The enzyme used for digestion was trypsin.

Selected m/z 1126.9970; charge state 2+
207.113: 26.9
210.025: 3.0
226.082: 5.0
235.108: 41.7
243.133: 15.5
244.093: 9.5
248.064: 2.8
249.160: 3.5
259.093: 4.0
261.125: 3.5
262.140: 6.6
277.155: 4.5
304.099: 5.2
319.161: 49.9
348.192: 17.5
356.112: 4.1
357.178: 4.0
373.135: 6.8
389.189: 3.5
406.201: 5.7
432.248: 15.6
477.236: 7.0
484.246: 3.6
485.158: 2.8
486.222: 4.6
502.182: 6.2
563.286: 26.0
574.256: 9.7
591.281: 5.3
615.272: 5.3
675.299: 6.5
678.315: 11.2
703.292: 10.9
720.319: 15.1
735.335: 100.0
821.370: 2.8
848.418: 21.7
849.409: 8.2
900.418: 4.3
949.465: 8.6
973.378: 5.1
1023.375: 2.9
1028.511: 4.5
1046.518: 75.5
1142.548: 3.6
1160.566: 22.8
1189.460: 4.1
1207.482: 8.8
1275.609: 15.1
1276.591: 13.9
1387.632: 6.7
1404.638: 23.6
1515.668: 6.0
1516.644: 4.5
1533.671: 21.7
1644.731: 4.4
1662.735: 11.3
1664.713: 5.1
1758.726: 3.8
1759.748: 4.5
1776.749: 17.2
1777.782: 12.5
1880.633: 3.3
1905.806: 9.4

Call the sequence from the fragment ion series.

For the precursor at m/z 1126.9970 in charge state 2+, the neutral mass is 2251.979 Da.

y ions, from the C-terminus, starting at water plus a proton (19.018):
y2 262.140: +243.122 = possibly D + K, or R + S
y3 319.161: +57.021 = G
y4 432.248: +113.087 = L/I
y5 563.286: +131.038 = M
y6 678.315: +115.029 = D
y7 735.335: +57.020 = G
y8 848.418: +113.083 = L/I
y9 949.465: +101.047 = T
y10 1046.518: +97.053 = P
y11 1160.566: +114.048 = N
y12 1275.609: +115.043 = D
y13 1404.638: +129.029 = E
y14 1533.671: +129.033 = E
y16 1776.749: +243.078 = possibly D + Q, or E + N
y17 1905.806: +129.057 = E
Last y -> MH+ (whole peptide): 347.18 = a stretch of undetermined residues

b fragments, read from the N-terminus, starting with one proton (1.007):
b2 235.108: +234.101 = possibly A + Y, or F + S, or H + P
b3 348.192: +113.084 = L/I
b4 477.236: +129.044 = E
b5 591.281: +114.045 = N
b6 720.319: +129.038 = E
b(n) 1207.482: +487.163 = a stretch of undetermined residues

Partial sequence: [gap 234.101]LENEEEDNPTLGDMLG[gap 243.122]. Mass does not tell L from I, so L stands for either.

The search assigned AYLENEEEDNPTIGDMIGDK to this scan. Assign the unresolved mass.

AY accounts for the 234.101 gap (calc. 234.100).
DK accounts for the 243.122 gap (calc. 243.122).
The whole peptide comes to 2251.979 Da, against 2251.979 measured.

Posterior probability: 0.99
Explained peaks:
  262.140 y2
  319.161 y3
  432.248 y4
  563.286 y5
  678.315 y6
  735.335 y7
  848.418 y8
  949.465 y9
  1046.518 y10
  1160.566 y11
  1275.609 y12
  1404.638 y13
  1533.671 y14
  1662.735 y15
  1776.749 y16
  1905.806 y17
  235.108 b2
  348.192 b3
  477.236 b4
  591.281 b5
  720.319 b6
  1207.482 b10
  1028.511 y10-H2O
  1142.548 y11-H2O
  1515.668 y14-H2O
  1516.644 y14-NH3
  1644.731 y15-H2O
  1758.726 y16-H2O
  1759.748 y16-NH3
  574.256 b5-NH3
  703.292 b6-NH3
  1189.460 b10-H2O
  207.113 a2
  226.082 int(EN-H2O)
  243.133 int(LE)
  244.093 int(EN)
  249.160 int(YL-CO)
  259.093 int(EE)
  277.155 int(YL)
  304.099 int(GDM)
  357.178 int(LEN)
  373.135 int(ENE)
  406.201 int(YLE)
  486.222 int(LENE)
  502.182 int(ENEE)